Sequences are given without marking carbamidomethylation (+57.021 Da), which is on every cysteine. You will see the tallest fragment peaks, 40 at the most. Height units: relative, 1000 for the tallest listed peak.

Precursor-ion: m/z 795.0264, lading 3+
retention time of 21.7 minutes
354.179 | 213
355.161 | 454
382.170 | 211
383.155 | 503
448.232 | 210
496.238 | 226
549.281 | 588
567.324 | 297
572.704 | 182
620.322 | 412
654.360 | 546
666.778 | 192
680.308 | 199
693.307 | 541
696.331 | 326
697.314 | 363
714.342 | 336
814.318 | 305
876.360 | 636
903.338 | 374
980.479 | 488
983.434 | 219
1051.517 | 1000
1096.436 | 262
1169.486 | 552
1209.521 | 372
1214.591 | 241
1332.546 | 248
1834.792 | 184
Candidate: RPDVVSPGGN[Deamidated]AYGEDM[Oxidation]TATCLR
Probability: 85%
Could also be: something else - 15%
Mods: deamidation on N10 and oxidation on M16
Calculated monoisotopic mass: 2382.0580 Da
Intensity explained: 54%
What each peak is:
354.179 | 213 "unassigned"
355.161 | 454 "unassigned"
382.170 | 211 "unassigned"
383.155 | 503 "unassigned"
448.232 | 210 "y(3)"
496.238 | 226 "unassigned"
549.281 | 588 "y(4)"
567.324 | 297 "b(5)"
572.704 | 182 "unassigned"
620.322 | 412 "y(5)"
654.360 | 546 "b(6)"
666.778 | 192 "y(11)(2+)"
680.308 | 199 "unassigned"
693.307 | 541 "y(12)-18(2+)"
696.331 | 326 "unassigned"
697.314 | 363 "unassigned"
714.342 | 336 "unassigned"
814.318 | 305 "unassigned"
876.360 | 636 "unassigned"
903.338 | 374 "unassigned"
980.479 | 488 "b(10)"
983.434 | 219 "y(8)"
1051.517 | 1000 "b(11)"
1096.436 | 262 "unassigned"
1169.486 | 552 "y(10)"
1209.521 | 372 "unassigned"
1214.591 | 241 "b(12)"
1332.546 | 248 "y(11)"
1834.792 | 184 "b(18)"

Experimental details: Proteolytic enzyme: trypsin. The spectra were recorded on Orbitrap Exploris 480.